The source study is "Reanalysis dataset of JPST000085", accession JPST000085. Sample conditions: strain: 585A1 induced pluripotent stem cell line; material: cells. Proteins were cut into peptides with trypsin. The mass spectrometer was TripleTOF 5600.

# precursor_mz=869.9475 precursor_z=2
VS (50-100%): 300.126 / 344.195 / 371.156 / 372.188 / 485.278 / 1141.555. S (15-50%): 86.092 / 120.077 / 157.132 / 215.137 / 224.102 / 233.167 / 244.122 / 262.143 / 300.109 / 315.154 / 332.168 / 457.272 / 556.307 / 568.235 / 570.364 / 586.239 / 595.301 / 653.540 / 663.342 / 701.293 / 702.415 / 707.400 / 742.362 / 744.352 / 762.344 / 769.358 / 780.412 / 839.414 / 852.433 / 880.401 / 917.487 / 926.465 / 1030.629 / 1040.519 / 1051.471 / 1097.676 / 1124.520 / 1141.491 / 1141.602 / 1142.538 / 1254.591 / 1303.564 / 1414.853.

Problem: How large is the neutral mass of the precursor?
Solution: 1737.880 Da. Working: subtract the proton mass 1.00728 from the m/z, then multiply by 2.

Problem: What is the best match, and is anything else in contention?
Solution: [-17.0265]-QLFLITNSPFSFVDK, almost certain

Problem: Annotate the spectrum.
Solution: 372.188: b3, 1141.555: y10, 485.278: b4, 344.195: a3, 839.414: y7, 1040.519: y9, 926.465: y8, 595.301: y5, 1124.520: y10-NH3, 262.143: y2

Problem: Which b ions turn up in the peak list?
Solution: b3 and b4.

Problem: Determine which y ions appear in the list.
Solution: y2, y5, y7, y8, y9 and y10.

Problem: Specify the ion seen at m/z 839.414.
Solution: m/z 839.414 is due to y7, that is, the last 7 residues (PFSFVDK), charge 1+.